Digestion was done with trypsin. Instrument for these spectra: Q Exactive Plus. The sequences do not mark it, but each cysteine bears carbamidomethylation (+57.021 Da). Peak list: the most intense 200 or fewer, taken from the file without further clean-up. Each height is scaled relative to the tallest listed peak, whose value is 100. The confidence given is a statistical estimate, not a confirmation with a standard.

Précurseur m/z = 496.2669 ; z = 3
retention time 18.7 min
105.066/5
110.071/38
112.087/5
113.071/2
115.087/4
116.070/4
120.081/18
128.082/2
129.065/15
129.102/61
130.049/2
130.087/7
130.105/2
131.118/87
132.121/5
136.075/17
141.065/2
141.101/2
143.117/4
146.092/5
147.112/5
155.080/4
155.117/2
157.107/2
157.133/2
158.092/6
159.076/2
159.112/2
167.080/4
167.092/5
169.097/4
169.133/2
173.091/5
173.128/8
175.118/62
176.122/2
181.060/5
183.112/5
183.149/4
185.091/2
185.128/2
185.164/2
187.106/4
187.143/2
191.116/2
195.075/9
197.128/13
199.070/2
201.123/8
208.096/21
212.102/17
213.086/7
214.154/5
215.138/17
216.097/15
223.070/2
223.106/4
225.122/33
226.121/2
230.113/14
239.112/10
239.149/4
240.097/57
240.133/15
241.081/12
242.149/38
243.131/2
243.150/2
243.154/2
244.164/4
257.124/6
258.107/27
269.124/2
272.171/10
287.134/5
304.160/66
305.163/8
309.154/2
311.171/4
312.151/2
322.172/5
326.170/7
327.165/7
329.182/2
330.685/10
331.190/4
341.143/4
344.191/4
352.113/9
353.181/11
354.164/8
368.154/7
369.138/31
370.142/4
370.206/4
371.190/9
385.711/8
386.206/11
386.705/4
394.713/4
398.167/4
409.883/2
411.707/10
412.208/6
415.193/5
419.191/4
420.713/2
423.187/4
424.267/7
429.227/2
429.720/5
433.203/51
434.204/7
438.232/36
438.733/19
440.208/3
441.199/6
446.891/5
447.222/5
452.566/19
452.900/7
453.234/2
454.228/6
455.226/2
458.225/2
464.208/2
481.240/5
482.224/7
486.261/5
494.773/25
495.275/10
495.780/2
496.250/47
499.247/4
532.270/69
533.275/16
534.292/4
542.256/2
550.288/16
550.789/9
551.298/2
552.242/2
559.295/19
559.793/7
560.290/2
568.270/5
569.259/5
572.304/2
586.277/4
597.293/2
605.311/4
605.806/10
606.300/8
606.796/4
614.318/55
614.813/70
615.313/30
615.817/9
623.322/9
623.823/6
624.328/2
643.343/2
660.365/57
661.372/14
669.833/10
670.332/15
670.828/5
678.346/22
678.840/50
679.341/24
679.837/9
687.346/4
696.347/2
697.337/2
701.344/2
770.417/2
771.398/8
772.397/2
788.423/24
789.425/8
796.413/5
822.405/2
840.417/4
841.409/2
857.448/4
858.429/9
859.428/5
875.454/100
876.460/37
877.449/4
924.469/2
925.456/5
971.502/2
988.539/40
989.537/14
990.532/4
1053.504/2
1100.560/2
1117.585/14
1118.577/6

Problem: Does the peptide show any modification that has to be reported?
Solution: None.

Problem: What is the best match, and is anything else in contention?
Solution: LQQEISQKVEER, firm, 99%

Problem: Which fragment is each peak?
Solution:
| m/z | ion |
|---|---|
| 175.118 | y(1) |
| 304.160 | y(2) |
| 433.203 | y(3) |
| 532.270 | y(4) |
| 660.365 | y(5) |
| 330.685 | y(5)++ |
| 788.423 | y(6) |
| 394.713 | y(6)++ |
| 875.454 | y(7) |
| 438.232 | y(7)++ |
| 988.539 | y(8) |
| 1117.585 | y(9) |
| 559.295 | y(9)++ |
| 623.322 | y(10)++ |
| 687.346 | y(11)++ |
| 242.149 | b(2) |
| 370.206 | b(3) |
| 499.247 | b(4) |
| 157.107 | y(1)-H2O |
| 158.092 | y(1)-NH3 |
| 287.134 | y(2)-NH3 |
| 415.193 | y(3)-H2O |
| 643.343 | y(5)-NH3 |
| 322.172 | y(5)-NH3++ |
| 770.417 | y(6)-H2O |
| 771.398 | y(6)-NH3 |
| 385.711 | y(6)-H2O++ |
| 386.206 | y(6)-NH3++ |
| 857.448 | y(7)-H2O |
| 858.429 | y(7)-NH3 |
| 429.227 | y(7)-H2O++ |
| 429.720 | y(7)-NH3++ |
| 486.261 | y(8)-NH3++ |
| 1100.560 | y(9)-NH3 |
| 550.288 | y(9)-H2O++ |
| 614.318 | y(10)-H2O++ |
| 614.813 | y(10)-NH3++ |
| 678.346 | y(11)-H2O++ |
| 678.840 | y(11)-NH3++ |
| 225.122 | b(2)-NH3 |
| 353.181 | b(3)-NH3 |
| 481.240 | b(4)-H2O |
| 482.224 | b(4)-NH3 |
| 214.154 | a(2) |
| 173.128 | int(IS-CO) |
| 183.112 | int(IS-H2O) |
| 201.123 | int(IS) |
| 215.138 | int(EI-CO) |
| 216.097 | int(SQ) |
| 230.113 | int(QE-CO) |
| 240.097 | int(QE-H2O) |
| 243.131 | int(EI) |
| 257.124 | int(QQ) |
| 258.107 | int(QE) |
| 311.171 | int(ISQ-H2O) |
| 329.182 | int(ISQ) |
| 344.191 | int(SQK) |
| 371.190 | int(QEI) |
| 458.225 | int(QEIS) |
| 112.087 | immonium R-NH3 |
| 176.122 | y(1) isotope |
| 243.150 | b(2) isotope |
| 243.154 | b(2) isotope |
| 305.163 | y(2) isotope |
| 331.190 | y(5)++ isotope |
| 386.705 | y(6)-NH3++ isotope |
| 434.204 | y(3) isotope |
| 438.733 | y(7)++ isotope |
| 533.275 | y(4) isotope |
| 550.789 | y(9)-H2O++ isotope |
| 559.793 | y(9)++ isotope |
| 560.290 | y(9)++ 2nd isotope |
| 615.313 | y(10)-NH3++ isotope |
| 615.817 | y(10)-NH3++ 2nd isotope |
| 623.823 | y(10)++ isotope |
| 624.328 | y(10)++ 2nd isotope |
| 661.372 | y(5) isotope |
| 679.341 | y(11)-NH3++ isotope |
| 679.837 | y(11)-NH3++ 2nd isotope |
| 772.397 | y(6)-NH3 isotope |
| 789.425 | y(6) isotope |
| 859.428 | y(7)-NH3 isotope |
| 876.460 | y(7) isotope |
| 989.537 | y(8) isotope |
| 990.532 | y(8) 2nd isotope |

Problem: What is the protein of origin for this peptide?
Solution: Lon protease homolog, mitochondrial (PHATRDRAFT_18202, B7FSL4), residues 286 to 297.

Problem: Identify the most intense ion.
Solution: m/z 875.454 is due to y(7), that is, the last 7 residues (SQKVEER), charge 1+.